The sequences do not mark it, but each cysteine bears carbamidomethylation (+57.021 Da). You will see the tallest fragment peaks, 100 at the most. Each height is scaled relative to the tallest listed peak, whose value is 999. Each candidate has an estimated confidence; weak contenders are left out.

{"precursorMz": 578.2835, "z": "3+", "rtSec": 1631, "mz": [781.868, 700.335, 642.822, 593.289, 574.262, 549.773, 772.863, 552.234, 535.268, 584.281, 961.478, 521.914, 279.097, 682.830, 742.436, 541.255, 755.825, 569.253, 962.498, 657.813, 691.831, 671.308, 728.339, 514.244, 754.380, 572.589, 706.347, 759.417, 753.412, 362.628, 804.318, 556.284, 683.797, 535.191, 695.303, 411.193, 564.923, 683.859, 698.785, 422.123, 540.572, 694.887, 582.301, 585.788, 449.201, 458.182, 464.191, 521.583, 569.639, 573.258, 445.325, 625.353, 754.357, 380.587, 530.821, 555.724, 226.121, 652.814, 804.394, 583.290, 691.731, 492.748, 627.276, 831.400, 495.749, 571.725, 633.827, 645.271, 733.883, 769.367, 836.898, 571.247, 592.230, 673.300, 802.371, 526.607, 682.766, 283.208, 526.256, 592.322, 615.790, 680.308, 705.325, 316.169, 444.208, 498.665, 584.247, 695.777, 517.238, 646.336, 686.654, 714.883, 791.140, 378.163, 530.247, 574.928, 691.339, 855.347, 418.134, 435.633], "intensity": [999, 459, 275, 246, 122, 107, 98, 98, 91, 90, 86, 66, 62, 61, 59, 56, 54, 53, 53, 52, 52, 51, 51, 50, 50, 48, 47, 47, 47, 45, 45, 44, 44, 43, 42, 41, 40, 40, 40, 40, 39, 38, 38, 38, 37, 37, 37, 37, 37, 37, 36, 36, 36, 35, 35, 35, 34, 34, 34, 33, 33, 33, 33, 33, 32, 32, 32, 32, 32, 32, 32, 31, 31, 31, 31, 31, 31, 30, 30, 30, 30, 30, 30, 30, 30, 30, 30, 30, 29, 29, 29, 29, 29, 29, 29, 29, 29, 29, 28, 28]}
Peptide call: AVYDVSHSDIDAEALK
Reliability: 0.99
Modified residues: none
Formula: C75H117N19O28
Precursor mass error: -1.7 ppm
Share of listed intensity explained: 46%
Bonds covered: 9 of 15
Residues whose order the peaks leave open: S8-D9, D11-K16
Peak labels:
m/z 279.097: int. YD
m/z 378.163: int. VYD
m/z 449.201: b4
m/z 521.583: y14+++
m/z 521.914: y14+++ 13C
m/z 541.255: y10-NH3++
m/z 549.773: y10++
m/z 584.281: y11-H2O++
m/z 593.289: y11++
m/z 642.822: y12++
m/z 646.336: y6
m/z 700.335: y13++
m/z 759.417: y7
m/z 772.863: y14-H2O++
m/z 781.868: y14++
m/z 831.400: y15++
m/z 961.478: y9

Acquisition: Origin (species): Flavobacterium sp. F52. The sample: material: whole cells; medium: minimal A medium with glucose. Proteins were subjected to digestion with trypsin. Spectra from Orbitrap Fusion.